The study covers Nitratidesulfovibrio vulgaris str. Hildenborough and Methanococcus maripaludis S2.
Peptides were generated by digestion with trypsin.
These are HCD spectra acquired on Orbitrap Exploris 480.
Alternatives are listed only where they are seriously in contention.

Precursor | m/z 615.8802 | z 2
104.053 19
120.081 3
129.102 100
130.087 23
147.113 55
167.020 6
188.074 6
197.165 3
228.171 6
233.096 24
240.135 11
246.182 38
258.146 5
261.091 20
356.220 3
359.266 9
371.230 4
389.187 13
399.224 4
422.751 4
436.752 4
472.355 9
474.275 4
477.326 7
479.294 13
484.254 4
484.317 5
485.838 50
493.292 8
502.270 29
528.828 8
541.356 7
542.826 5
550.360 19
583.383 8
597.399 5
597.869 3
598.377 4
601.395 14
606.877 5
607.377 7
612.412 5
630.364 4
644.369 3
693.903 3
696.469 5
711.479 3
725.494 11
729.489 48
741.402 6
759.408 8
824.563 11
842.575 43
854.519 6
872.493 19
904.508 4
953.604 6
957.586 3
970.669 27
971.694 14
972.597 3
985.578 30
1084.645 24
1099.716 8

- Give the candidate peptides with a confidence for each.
  1. MEKIKEIIVK: 99%

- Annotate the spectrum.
  immonium M 104.053; y1-18 129.102; y1-17 130.087; y1 147.113; y2-18 228.171; a2 233.096; EK-18 internal 240.135; y2 246.182; EK internal 258.146; b2 261.091; EII internal 356.220; y3 359.266; EKI internal 371.230; b3 389.187; b7^2+ 436.752; y4 472.355; a4 474.275; y8-17^2+ 477.326; IKEI internal 484.317; y8^2+ 485.838; b8^2+ 493.292; b4 502.270; y9-18^2+ 541.356; b9^2+ 542.826; y9^2+ 550.360; y5-18 583.383; y5 601.395; prec-18^2+ 606.877; prec-18^2+ iso1 607.377; b5 630.364; y6-18 711.479; y6 729.489; b6-18 741.402; b6 759.408; y7-18 824.563; y7 842.575; b7 872.493; a8 957.586; y8 970.669; b8 985.578; b9 1084.645; y9 1099.716

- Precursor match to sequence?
  m/z (calc) = 615.8781; error = +3.3 ppm.

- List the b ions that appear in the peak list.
  b2, b3, b4, b5, b6, b7, b8 and b9.